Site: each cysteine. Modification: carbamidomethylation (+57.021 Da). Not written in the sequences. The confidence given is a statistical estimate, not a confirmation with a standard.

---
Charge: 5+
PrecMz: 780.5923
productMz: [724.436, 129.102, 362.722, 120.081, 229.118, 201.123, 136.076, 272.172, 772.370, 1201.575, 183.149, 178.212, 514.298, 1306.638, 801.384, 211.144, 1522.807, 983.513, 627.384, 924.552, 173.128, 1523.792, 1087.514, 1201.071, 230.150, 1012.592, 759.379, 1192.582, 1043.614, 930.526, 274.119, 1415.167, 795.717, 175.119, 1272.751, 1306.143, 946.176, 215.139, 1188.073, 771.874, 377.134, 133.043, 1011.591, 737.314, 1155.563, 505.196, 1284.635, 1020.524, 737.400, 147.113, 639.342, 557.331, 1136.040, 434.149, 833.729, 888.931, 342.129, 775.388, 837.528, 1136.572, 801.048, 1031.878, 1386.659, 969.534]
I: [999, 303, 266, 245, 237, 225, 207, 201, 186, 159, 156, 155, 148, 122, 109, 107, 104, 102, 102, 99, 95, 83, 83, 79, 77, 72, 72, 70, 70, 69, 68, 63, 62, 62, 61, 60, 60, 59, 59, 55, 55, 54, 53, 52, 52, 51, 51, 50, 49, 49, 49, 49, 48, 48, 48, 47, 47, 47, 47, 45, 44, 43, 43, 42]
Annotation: -
Peptide: unassigned

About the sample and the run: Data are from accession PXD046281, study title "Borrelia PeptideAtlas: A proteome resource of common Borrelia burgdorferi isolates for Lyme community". Species: Borreliella burgdorferi. Conditions of this sample: run type: fraction series; strain: B31-5A4; extract: total proteome, high pH reversed-phase fractionation; fraction: fraction 7.